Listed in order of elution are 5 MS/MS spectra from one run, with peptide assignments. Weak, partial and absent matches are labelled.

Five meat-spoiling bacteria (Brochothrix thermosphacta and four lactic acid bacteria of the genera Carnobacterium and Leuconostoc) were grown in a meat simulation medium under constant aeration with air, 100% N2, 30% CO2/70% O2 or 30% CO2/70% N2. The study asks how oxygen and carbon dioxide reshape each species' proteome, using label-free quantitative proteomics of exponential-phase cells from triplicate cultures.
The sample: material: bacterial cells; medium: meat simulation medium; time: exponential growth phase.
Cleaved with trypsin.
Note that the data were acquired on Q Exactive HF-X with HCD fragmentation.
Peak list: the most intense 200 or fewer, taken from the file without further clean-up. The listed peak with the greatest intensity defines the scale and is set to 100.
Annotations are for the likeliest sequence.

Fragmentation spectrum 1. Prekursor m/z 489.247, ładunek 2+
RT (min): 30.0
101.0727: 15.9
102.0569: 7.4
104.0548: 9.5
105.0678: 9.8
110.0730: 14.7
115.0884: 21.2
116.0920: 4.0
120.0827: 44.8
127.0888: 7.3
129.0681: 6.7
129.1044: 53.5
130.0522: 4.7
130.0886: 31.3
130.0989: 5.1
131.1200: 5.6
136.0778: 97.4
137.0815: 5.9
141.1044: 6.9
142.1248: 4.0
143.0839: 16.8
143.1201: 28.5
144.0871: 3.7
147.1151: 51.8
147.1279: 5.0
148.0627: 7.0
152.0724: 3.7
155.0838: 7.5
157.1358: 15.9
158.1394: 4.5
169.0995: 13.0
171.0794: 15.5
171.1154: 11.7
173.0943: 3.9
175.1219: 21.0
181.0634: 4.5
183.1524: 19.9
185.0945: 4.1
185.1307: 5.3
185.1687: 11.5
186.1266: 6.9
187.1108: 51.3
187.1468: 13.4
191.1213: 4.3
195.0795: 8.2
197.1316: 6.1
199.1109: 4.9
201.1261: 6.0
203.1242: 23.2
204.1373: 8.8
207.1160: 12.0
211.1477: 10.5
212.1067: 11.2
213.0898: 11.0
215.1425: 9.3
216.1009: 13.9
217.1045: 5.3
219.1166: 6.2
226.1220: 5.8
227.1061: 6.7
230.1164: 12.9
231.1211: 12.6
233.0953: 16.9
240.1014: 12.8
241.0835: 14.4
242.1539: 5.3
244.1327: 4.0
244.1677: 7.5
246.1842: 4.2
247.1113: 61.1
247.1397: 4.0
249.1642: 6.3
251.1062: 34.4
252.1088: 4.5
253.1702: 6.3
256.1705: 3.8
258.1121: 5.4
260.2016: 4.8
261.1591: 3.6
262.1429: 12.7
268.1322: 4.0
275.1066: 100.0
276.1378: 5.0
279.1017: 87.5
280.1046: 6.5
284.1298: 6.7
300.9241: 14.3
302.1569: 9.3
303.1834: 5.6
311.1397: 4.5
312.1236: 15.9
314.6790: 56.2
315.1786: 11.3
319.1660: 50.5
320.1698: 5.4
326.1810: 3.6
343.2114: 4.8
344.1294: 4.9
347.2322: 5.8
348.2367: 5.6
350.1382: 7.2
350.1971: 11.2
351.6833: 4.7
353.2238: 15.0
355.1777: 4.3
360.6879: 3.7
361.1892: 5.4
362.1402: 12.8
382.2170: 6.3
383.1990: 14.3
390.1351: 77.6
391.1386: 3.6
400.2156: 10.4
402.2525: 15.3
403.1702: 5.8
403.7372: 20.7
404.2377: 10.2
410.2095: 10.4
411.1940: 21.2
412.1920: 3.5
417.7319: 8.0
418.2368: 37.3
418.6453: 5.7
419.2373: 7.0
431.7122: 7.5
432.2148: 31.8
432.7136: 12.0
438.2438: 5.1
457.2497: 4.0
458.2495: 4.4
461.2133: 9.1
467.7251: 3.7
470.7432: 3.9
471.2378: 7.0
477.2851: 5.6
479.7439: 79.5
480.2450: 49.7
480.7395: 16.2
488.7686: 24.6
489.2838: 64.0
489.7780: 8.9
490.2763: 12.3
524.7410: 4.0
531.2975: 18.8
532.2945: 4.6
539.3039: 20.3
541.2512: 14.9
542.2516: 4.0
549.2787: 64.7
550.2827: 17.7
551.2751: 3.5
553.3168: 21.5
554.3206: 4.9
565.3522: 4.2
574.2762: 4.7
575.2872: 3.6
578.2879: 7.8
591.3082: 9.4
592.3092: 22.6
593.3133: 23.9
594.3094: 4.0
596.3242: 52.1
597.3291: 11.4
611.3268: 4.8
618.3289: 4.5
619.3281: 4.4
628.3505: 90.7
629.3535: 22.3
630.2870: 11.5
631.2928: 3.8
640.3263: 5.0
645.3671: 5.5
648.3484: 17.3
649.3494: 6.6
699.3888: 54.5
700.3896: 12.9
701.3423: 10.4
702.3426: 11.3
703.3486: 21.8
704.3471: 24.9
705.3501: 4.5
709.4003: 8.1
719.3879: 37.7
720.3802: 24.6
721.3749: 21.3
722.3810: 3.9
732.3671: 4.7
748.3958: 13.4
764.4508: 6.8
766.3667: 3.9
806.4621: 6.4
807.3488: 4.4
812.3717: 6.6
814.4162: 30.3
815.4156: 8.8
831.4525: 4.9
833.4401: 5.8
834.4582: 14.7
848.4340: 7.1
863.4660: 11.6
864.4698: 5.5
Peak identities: y1 +K 147.12, y2 +D 262.14, y3 +G 319.17, y4 +V 418.24, y5 +M 549.28, y6 +V 648.35, y7 +A 719.39, y8 +E 848.43, b2 +QE 258.11, y1-H2O 129.10, y1-NH3 130.09, y2-H2O 244.13, y7-NH3^2+ 351.68, b2-H2O 240.10, b2-NH3 241.08, b3-H2O 311.14, b3-NH3 312.12, b4-H2O 410.21, b4-NH3 411.19, b5-H2O 541.25, b6-H2O 640.33, b8-H2O 812.37, a1 101.07, a2 230.12, prec-H2O^2+ 479.74, internal AVM 302.16, internal MVGD 403.17, imm. E 102.06, imm. M 104.05, y3 isotope 320.17, y4 isotope 419.24, prec-H2O^2+ isotope 480.25, b5-H2O isotope 542.25, y5 isotope 550.28, y6 isotope 649.35
Hits:
* QEAVMVGDK as its M+1 isotope 90%
PTMs: none

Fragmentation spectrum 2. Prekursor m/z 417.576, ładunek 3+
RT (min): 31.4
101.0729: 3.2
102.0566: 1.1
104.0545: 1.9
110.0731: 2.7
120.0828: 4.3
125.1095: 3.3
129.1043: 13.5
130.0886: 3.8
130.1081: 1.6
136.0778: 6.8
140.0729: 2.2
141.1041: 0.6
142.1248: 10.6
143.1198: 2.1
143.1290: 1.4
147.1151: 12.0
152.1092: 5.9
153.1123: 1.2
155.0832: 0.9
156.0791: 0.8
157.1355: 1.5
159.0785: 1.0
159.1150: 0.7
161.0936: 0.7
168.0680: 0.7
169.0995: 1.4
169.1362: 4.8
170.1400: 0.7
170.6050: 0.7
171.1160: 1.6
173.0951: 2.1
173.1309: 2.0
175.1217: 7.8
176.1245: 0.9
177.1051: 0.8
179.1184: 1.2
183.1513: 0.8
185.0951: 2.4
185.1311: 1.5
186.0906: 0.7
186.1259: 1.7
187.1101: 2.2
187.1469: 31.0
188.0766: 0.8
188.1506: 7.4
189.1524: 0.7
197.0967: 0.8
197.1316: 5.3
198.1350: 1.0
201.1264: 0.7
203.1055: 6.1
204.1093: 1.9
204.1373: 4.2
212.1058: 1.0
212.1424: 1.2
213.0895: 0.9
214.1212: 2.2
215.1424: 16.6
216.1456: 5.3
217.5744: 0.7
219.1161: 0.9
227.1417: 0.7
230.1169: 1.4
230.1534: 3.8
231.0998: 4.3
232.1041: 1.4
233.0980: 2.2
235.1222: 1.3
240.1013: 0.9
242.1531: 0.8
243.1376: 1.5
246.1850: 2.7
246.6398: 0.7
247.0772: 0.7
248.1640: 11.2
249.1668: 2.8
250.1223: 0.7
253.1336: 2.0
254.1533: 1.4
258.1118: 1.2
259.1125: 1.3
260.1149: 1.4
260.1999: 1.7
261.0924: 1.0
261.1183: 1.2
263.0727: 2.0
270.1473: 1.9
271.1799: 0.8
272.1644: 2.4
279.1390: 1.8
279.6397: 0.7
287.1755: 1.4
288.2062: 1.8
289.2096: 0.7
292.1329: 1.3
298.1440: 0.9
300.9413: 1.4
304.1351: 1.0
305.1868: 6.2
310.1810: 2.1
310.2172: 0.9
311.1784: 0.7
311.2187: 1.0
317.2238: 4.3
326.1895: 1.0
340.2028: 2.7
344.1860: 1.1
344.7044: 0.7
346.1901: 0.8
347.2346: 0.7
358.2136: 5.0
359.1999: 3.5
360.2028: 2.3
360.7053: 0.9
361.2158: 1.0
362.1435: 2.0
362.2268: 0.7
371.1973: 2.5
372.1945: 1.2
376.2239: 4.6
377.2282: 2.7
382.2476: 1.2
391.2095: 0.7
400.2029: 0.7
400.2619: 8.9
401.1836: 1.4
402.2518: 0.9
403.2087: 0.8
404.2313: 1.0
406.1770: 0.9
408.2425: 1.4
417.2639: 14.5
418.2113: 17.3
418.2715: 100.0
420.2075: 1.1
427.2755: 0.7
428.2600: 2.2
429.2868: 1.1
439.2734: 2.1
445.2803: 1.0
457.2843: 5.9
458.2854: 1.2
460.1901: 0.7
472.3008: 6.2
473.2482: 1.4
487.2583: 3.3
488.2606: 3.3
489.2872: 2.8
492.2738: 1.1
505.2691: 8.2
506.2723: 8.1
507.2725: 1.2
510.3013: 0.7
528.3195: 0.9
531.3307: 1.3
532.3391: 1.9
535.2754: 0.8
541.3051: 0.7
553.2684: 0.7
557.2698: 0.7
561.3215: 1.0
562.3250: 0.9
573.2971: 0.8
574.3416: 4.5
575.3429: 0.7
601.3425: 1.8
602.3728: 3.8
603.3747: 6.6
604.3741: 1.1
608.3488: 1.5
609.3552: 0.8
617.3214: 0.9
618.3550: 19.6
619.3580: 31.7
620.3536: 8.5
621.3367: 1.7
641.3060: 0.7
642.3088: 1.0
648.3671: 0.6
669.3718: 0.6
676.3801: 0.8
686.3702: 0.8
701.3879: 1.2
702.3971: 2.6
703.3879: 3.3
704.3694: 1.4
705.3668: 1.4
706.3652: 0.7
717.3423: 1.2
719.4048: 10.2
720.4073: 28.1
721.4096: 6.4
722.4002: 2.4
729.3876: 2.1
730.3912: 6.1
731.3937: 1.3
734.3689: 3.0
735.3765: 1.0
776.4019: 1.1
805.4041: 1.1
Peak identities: y1 +K 147.12, y2 +G 204.14, y3 +L 317.22, y3^2+ 159.12, y4 +Q 445.28, y5 +Y 608.35, y6 +N 722.40, b3 +KAA 271.18, b4 +S 358.21, b5 +V 457.28, b6 +A 528.32, y1-H2O 129.10, y1-NH3 130.09, y2-H2O 186.13, y2-NH3 187.11, y4-H2O 427.28, y4-NH3 428.26, y6-NH3 705.37, y7-NH3 776.40, b3-NH3 254.15, b4-H2O 340.20, b4-H2O^2+ 170.61, b5-H2O 439.27, a5 429.29, imm. Q 101.07, imm. Y 136.08, y1-H2O isotope 130.11, b5 isotope 458.29, y5 isotope 609.36, y6-NH3 isotope 706.37
Hits:
* KAASVANYQLGK as its M+1 isotope 90%
PTMs: none

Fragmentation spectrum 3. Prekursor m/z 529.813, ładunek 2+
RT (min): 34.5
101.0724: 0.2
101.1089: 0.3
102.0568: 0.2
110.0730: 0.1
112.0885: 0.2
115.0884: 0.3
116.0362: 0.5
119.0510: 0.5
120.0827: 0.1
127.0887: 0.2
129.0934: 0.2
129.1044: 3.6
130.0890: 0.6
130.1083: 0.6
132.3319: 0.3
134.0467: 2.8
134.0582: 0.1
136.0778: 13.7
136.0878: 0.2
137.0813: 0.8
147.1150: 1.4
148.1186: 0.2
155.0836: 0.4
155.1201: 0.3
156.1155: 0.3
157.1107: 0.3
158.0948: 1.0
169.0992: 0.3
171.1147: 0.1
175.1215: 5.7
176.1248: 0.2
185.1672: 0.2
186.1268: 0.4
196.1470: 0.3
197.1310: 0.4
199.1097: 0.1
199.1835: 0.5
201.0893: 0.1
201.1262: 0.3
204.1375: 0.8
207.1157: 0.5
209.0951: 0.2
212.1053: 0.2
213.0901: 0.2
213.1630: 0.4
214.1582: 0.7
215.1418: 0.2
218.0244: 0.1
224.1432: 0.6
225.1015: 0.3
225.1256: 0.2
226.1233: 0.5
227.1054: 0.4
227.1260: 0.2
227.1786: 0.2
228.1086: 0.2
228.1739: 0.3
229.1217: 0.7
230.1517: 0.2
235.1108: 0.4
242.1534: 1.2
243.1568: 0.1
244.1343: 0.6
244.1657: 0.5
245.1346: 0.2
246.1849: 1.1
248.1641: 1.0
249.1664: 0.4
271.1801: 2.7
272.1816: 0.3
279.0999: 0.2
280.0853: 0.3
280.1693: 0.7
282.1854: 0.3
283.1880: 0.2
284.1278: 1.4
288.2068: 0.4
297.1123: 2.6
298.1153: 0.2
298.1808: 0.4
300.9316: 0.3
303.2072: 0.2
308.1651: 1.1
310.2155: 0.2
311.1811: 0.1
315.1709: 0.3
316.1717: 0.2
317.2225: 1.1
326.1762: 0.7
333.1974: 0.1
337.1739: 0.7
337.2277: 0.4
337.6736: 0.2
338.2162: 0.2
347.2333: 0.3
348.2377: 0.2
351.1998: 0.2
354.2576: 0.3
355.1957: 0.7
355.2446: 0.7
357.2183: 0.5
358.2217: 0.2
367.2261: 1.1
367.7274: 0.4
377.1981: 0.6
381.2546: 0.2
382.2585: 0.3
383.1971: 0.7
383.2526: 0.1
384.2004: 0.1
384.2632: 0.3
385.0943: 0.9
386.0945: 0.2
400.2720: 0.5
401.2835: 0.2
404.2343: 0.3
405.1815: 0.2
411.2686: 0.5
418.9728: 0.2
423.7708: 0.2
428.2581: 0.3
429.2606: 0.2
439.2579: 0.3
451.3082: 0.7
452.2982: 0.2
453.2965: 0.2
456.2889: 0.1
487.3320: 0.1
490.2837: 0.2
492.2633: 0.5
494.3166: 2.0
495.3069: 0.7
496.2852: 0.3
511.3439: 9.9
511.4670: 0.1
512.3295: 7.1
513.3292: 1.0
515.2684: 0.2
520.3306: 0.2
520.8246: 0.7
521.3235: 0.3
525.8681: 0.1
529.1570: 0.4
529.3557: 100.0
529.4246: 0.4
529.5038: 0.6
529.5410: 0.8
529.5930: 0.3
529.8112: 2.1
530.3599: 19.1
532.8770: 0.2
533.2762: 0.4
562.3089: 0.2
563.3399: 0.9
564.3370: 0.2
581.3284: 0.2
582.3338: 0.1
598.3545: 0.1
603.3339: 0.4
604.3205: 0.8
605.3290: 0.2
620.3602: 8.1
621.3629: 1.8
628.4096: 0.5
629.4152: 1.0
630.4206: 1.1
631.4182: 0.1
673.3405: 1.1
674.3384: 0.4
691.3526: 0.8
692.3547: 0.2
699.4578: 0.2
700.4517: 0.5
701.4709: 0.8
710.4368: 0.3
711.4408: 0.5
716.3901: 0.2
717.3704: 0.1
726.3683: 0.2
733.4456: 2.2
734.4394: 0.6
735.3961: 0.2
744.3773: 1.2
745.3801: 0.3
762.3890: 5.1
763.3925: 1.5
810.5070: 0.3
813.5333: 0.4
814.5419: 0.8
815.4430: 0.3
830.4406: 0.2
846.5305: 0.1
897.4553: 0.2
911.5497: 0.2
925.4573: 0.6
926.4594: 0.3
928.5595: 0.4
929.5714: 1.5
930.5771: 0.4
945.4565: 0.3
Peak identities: y1 +K 147.12, y2 +P 244.17, y3 +R 400.27, y4 +Y 563.34, y5 +G 620.36, y6 +I 733.45, y6^2+ 367.23, y7 +I 846.53, y7^2+ 423.77, y8 +T[Dehydrated] 929.57, b2 +ET[Dehydrated] 213.09, b3 +I 326.18, b4 +I 439.26, b5 +G 496.29, b7 +YR 815.44, y1-H2O 129.10, y1-NH3 130.09, y3-H2O 382.26, y5-NH3 603.33, y8-H2O 911.55, y8-H2O^2+ 456.29, b3-H2O 308.17, a1 102.06, a3 298.18, a4 411.27, prec^2+ 529.81, internal T[Dehydrated]II 310.22, internal GYR 377.20, internal IGYR 490.28, imm. K 101.11, imm. R-NH3 112.09, imm. Y 136.08, y1-H2O isotope 130.11, imm. Y isotope 137.08, y1 isotope 148.12, y6^2+ isotope 367.73, y5 isotope 621.36, y8 isotope 930.58
Hits:
* ET[Dehydrated]IIGYRPK 70%
* E[Dehydrated]TIIGYRPK 10%

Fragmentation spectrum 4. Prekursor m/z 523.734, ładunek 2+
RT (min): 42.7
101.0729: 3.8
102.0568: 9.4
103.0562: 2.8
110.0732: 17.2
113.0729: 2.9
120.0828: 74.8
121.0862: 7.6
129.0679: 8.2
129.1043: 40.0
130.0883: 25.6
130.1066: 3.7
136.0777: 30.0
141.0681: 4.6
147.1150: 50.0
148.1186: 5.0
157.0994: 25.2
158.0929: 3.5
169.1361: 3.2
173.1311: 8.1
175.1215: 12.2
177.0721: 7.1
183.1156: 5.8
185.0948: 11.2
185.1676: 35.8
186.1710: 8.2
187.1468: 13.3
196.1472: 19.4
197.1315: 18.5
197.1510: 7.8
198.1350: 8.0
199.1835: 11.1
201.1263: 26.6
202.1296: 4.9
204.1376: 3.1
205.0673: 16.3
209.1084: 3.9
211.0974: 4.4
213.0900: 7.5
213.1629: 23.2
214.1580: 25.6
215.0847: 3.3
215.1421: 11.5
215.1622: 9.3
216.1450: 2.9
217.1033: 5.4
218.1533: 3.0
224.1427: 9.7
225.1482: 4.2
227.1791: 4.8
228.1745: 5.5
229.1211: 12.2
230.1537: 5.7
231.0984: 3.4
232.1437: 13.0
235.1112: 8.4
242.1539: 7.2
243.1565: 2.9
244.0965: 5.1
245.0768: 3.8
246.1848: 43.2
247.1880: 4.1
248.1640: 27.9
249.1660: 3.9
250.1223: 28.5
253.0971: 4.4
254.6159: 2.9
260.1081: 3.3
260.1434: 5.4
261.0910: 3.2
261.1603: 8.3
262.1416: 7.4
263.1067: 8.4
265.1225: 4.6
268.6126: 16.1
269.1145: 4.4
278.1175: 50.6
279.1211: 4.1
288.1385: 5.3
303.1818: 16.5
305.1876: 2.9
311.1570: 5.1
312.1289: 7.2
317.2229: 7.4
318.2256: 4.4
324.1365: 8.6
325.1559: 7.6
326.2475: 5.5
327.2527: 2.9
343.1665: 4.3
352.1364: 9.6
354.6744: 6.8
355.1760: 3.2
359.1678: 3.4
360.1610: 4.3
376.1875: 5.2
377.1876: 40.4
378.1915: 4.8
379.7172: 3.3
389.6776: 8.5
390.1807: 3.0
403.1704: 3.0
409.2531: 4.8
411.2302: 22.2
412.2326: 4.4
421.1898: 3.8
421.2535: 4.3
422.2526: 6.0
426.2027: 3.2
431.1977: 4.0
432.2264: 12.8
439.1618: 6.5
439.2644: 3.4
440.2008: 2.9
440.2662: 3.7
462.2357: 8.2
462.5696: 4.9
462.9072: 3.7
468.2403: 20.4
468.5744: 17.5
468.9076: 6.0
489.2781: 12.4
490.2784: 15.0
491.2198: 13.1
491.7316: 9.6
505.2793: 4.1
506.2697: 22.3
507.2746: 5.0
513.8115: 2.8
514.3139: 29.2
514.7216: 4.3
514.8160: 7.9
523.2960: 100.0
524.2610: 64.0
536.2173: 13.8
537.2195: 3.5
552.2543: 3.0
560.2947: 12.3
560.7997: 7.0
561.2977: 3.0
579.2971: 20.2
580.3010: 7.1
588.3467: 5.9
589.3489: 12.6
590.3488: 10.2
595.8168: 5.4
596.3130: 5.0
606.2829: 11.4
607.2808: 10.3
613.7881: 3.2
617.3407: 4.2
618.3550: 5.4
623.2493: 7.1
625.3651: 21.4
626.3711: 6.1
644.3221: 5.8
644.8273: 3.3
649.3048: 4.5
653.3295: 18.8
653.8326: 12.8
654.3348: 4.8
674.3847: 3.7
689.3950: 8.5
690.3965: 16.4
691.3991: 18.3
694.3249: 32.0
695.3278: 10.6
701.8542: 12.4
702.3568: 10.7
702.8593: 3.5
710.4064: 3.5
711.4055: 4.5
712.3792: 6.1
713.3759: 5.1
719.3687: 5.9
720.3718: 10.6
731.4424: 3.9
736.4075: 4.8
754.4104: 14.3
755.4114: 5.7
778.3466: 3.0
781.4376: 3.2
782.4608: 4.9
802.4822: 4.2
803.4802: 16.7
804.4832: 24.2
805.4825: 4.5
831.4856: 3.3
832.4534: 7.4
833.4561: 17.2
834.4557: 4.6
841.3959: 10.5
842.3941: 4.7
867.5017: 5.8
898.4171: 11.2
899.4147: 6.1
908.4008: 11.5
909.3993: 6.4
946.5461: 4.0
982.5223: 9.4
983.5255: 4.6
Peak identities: y1 +R 175.12, y2 +G 232.14, y3 +A 303.18, y4 +E 432.23, y5 +F 579.30, y6 +D 694.32, y7 +F 841.40, y8 +G 898.42, b2 +M[Oxidation]G 205.07, b3 +F 352.14, y1-NH3 158.09, b2-CH4SO 141.07, b3-CH4SO 288.14, a2 177.07, prec-NH3^2+ 514.72, imm. E 102.06, imm. F 120.08, imm. F isotope 121.09, y5 isotope 580.30, y6 isotope 695.33, y7 isotope 842.39, y8 isotope 899.41
Hits:
* M[Oxidation]GFDFEAGR as its M+1 isotope 99%
PTMs: oxidation on M1

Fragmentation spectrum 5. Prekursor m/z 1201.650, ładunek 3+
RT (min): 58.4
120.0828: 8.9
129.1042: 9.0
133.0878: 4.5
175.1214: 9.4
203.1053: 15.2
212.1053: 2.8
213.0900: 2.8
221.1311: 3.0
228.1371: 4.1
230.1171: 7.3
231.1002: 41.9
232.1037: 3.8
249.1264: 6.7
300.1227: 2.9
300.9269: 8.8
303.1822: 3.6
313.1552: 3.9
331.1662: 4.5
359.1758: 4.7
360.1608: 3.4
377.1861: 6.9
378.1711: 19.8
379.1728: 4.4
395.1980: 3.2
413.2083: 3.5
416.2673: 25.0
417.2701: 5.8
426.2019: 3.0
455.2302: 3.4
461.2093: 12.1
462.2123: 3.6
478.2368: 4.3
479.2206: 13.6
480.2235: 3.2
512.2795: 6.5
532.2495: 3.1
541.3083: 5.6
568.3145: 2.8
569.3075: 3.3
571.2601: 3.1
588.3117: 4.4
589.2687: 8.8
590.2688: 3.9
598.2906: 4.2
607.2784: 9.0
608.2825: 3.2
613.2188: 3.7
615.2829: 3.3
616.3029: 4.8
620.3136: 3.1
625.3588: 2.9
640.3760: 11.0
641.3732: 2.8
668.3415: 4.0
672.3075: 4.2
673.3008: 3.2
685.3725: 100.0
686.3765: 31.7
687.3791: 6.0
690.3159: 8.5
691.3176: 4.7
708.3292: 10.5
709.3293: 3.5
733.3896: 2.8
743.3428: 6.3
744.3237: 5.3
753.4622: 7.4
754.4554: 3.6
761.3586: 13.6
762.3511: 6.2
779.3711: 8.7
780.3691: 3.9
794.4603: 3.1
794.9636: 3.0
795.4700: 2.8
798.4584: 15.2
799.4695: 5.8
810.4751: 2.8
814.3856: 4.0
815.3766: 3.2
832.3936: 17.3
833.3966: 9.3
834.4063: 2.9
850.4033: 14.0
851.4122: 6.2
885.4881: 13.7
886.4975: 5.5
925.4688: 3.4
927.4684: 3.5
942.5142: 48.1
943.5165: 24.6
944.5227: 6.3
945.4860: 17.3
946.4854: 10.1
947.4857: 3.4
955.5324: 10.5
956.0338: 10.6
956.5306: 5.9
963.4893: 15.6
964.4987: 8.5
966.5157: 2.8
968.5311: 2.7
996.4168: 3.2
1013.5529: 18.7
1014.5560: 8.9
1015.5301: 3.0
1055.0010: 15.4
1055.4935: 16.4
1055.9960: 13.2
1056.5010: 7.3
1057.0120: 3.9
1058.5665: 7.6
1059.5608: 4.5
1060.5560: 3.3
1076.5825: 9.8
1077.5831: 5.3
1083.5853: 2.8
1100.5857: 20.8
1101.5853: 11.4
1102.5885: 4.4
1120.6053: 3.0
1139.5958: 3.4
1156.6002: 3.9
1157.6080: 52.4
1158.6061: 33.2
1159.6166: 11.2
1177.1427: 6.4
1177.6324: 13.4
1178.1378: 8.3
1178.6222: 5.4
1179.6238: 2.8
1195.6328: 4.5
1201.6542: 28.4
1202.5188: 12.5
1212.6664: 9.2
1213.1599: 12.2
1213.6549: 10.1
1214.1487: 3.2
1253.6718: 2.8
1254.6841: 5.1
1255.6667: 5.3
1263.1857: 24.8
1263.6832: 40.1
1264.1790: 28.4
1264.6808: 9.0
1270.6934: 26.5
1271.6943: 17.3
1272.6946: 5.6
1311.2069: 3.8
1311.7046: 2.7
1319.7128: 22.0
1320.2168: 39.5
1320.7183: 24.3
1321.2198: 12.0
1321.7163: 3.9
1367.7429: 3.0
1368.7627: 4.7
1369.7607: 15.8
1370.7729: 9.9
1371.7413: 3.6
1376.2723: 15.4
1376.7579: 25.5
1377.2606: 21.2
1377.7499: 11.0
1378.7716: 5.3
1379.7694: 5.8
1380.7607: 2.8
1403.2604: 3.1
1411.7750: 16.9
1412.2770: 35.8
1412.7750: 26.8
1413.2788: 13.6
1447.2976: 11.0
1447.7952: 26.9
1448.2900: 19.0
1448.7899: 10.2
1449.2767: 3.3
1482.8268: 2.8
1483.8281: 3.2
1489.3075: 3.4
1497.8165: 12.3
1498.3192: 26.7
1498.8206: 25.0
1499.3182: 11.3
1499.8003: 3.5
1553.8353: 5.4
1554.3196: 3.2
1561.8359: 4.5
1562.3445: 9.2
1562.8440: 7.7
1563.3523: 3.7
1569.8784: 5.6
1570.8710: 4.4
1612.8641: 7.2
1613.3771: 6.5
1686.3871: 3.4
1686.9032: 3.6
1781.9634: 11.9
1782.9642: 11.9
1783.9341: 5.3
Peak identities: y1 +R 175.12, y2 +Q 303.18, y3 +L 416.27, y5 +GD 588.31, y6 +P 685.37, y7 +L 798.46, y8 +S 885.49, y9 +G 942.51, y10 +A 1013.55, y11 +S 1100.59, y12 +G 1157.61, y13 +I 1270.69, y14 +V 1369.76, y16 +SI 1569.88, y18 +PD 1781.96, y19^2+ +K 955.53, y23^2+ 1177.14, y24^2+ +A 1212.67, y25^2+ +T 1263.19, y26^2+ +I 1319.71, y27^2+ +L 1376.27, y28^2+ +A 1411.78, y29^2+ +A 1447.30, y30^2+ +T 1497.82, b2 +TE 231.10, b3 +F 378.17, b4 +T 479.22, b5 +Q 607.28, b6 +T 708.33, b7 +A 779.37, b8 +A 850.40, b9 +L 963.49, b10 +I 1076.58, b11 +T 1177.63, y6-NH3 668.34, y12-H2O 1139.60, y13-NH3 1253.67, y25-NH3^2+ 1254.68, y26-NH3^2+ 1311.21, y27-NH3^2+ 1367.74, y28-NH3^2+ 1403.26, y30-NH3^2+ 1489.31, b2-H2O 213.09, b3-H2O 360.16, b4-H2O 461.21, b5-H2O 589.27, b6-H2O 690.32, b7-H2O 761.36, b7-NH3 762.35, b8-H2O 832.39, b9-H2O 945.49, b10-H2O 1058.57, b30-H2O^2+ 1498.32, a2 203.11, internal TQ-H2O 212.11, internal FT-CO 221.13, internal TQ 230.12, internal FT 249.13, internal PDS 300.12, internal TQT-H2O 313.16, internal TQT 331.17, internal FTQ-H2O 359.18, internal FTQ 377.19, internal PDSI 413.21, internal FTQT 478.24, internal PDSIV 512.28, imm. F 120.08, b2 isotope 232.10, b3 isotope 379.17, y3 isotope 417.27, b4-H2O isotope 462.21, b4 isotope 480.22, b5-H2O isotope 590.27, b5 isotope 608.28, y6 isotope 686.38, y6 2nd isotope 687.38, b6-H2O isotope 691.32, b6 isotope 709.33, b7 isotope 780.37, b8-H2O isotope 833.40, b8-H2O 2nd isotope 834.41, b8 isotope 851.41, y8 isotope 886.50, y9 isotope 943.52, y9 2nd isotope 944.52, b9-H2O isotope 946.49, b9-H2O 2nd isotope 947.49, y19^2+ isotope 956.03, y19^2+ 2nd isotope 956.53, b9 isotope 964.50, y10 isotope 1014.56, b10-H2O isotope 1059.56, b10-H2O 2nd isotope 1060.56, b10 isotope 1077.58, y11 isotope 1101.59, y11 2nd isotope 1102.59, y12 isotope 1158.61, y12 2nd isotope 1159.62, y24^2+ isotope 1213.16, y24^2+ 2nd isotope 1213.65, y24^2+ 3rd isotope 1214.15, y25^2+ isotope 1263.68, y25^2+ 2nd isotope 1264.18, y25^2+ 3rd isotope 1264.68, y13 isotope 1271.69, y13 2nd isotope 1272.69, y26-NH3^2+ isotope 1311.70, y26^2+ isotope 1320.22, y26^2+ 2nd isotope 1320.72, y26^2+ 3rd isotope 1321.22, y14 isotope 1370.77, y28^2+ isotope 1412.28, y28^2+ 2nd isotope 1412.78, y28^2+ 3rd isotope 1413.28, y29^2+ isotope 1447.80, y29^2+ 2nd isotope 1448.29, y29^2+ 3rd isotope 1448.79, b30-H2O^2+ isotope 1498.82, b30-H2O^2+ 2nd isotope 1499.32, y16 isotope 1570.87, y18 isotope 1782.96
Hits:
* TEFTQTAALITANETVKPDSIVIGSAGSLPGDLQR as its M+2 isotope 99%
PTMs: none